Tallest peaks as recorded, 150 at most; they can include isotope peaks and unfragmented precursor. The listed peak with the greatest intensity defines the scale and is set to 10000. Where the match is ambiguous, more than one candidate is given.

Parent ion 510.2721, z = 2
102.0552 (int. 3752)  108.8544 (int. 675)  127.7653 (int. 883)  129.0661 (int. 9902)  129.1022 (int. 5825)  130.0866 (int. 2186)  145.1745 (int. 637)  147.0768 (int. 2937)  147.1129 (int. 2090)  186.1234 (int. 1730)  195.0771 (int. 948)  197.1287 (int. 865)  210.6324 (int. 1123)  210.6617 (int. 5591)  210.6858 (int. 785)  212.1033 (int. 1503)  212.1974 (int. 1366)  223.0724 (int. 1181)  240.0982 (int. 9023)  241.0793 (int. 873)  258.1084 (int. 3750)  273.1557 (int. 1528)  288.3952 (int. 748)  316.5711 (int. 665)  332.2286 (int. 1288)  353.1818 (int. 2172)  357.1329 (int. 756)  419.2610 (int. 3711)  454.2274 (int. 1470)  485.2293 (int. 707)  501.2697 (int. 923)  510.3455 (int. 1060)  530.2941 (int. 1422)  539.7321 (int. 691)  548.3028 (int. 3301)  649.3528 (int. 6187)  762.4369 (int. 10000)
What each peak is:
147.1129,y1 +K
332.2286,y3 +GK
419.2610,y4 +S
548.3028,y5 +E
649.3528,y6 +T
762.4369,y7 +L
258.1084,b2 +EQ
129.1022,y1-H2O
130.0866,y1-NH3
530.2941,y5-H2O
240.0982,b2-H2O
241.0793,b2-NH3
353.1818,b3-H2O
454.2274,b4-H2O
102.0552,a1
501.2697,prec-H2O^2
186.1234,int. GK
273.1557,int. SGK
First choice: EQLTESGKK - 99%
Monoisotopic mass: 1018.5295 Da
Error: +0.2 ppm
Matched intensity: 65%
Cleavages seen: 6 of 8
Taxon: Bacillus subtilis
Precursor neutral mass: 1018.530 Da

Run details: Sample: Bacillus subtilis subsp. subtilis str. 168. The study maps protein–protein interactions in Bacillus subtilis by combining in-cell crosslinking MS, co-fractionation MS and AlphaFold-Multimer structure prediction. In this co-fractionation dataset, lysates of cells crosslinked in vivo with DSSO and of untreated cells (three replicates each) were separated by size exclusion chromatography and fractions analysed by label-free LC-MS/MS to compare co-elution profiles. B. subtilis 168 cells crosslinked in cell with DSSO or untreated, lysed, native size-exclusion co-fractionation, trypsin digestion, C18 cleanup; label-free LC-MS/MS on Q Exactive HF with Ultimate 3000, 90 min gradient; MaxQuant peak lists. Experimental condition: strain: 168. The digest was prepared with trypsin.